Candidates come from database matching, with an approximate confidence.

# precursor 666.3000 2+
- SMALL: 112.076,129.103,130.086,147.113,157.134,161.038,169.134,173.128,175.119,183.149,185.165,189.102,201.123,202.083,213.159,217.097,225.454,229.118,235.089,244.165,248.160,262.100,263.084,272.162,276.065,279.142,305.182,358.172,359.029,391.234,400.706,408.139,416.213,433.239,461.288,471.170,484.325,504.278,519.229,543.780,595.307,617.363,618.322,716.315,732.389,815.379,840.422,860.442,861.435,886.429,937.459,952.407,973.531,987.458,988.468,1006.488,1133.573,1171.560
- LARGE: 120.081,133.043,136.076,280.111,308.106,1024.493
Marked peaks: 120.081 imm F | 129.103 y1-H2O | 130.086 y1-NH3 | 133.043 a1 | 136.076 imm Y | 147.113 y1 | 201.123 int DI-CO | 229.118 int DI | 248.160 y2 | 280.111 a2 | 305.182 y3 | 308.106 b2 | 358.172 int AQGT | 408.139 int YED | 416.213 y4-NH3 | 433.239 y4 | 471.170 b3 | 504.278 y5 | 617.363 y6 | 732.389 y7 | 861.435 y8 | 1006.488 y9-H2O | 1024.493 y9 | 1171.560 y10
Leading candidate: C[Carbamidomethyl]FYEDIAQGTK
Assignment confidence: very strong, 99%
Precursor mass error: -0.7 ppm; Source protein: Transmembrane emp24 domain-containing protein 7 (TMED7, Q9Y3B3); Observed mass: 1330.585 Da

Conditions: Material from Homo sapiens was analysed. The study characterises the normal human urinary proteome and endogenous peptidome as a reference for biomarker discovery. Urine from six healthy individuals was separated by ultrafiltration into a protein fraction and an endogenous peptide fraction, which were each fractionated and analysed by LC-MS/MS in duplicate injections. Sample details: material: urine; clinical group: healthy; extract: protein fraction (ultrafiltration retentate, digested); fraction: fraction 3-5; method: LC-MS/MS, Q Exactive. Fragment ions were generated by HCD.